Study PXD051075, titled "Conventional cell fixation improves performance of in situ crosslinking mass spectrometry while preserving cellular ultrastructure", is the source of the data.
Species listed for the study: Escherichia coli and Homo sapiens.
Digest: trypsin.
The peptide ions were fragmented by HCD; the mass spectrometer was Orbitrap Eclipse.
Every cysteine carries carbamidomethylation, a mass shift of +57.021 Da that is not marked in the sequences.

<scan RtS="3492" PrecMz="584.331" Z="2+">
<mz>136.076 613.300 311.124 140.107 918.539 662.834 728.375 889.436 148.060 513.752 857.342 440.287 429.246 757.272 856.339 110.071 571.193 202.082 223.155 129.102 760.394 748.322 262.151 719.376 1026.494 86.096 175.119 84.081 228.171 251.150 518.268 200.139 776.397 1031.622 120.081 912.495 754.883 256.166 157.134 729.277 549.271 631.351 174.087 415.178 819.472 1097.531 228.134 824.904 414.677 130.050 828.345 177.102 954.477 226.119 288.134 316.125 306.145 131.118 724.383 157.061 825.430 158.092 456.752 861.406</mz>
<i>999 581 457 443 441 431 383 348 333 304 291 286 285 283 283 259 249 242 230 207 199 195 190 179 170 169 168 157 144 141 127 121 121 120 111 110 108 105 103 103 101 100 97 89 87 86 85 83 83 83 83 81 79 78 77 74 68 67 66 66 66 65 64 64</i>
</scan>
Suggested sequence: K(+56.03)AK(+56.03)PAMPQGK (doubtful)
Observed mass: 1166.647 Da
Annotated peaks: 728.38: y7, 440.29: b3, 429.25: y4, 129.10: y1-18, 84.08: immonium K-17, 228.17: a2, 912.50: y8, 256.17: b2, 157.13: a1, 456.75: y8(2+)